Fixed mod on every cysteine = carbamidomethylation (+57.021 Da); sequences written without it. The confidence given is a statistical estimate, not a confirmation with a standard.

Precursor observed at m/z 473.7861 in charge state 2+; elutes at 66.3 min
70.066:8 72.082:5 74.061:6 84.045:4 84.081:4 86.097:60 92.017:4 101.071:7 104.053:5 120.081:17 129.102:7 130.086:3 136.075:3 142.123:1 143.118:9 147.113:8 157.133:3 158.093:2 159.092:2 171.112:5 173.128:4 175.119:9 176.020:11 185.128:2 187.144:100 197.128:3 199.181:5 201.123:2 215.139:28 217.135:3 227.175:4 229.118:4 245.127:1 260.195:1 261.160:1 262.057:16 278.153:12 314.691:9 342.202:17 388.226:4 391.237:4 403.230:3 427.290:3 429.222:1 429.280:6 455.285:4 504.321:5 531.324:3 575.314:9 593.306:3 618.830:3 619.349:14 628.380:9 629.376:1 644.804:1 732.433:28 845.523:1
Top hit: TLIDLIMK
P(correct): 0.99
Molecular formula: C43H79N9O12S | Error: +0.8 ppm | Cleavages seen: 7 of 7 | Protein: Enoyl-[acyl-carrier-protein] reductase, mitochondrial (PSYICH_LOCUS11990, A0A9P0D6F9) | Measured neutral mass: 945.558 Da
Annotation: a1 = 74.061, imm(K-NH3) = 84.081, imm(L/I) = 86.097, imm(M) = 104.053, y1-H2O = 129.102, y1-NH3 = 130.086, y1 = 147.113, a2 = 187.144, b2-H2O = 197.128, internal-LI-CO = 199.181, internal-ID-CO = 201.123, b2 = 215.139, internal-LI = 227.175, internal-ID = 229.118, y2 = 278.153, internal-LID = 342.202, y3 = 391.237, internal-LIDL = 455.285, y4 = 504.321, y5 = 619.349, y6 = 732.433, y7 = 845.523

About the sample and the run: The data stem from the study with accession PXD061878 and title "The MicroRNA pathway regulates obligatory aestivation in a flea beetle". The sample is from Psylliodes chrysocephalus. Conditions of this sample: material: whole body, adult females (pool of 4). Digestion of the proteins employed trypsin. These are HCD spectra acquired on Q Exactive.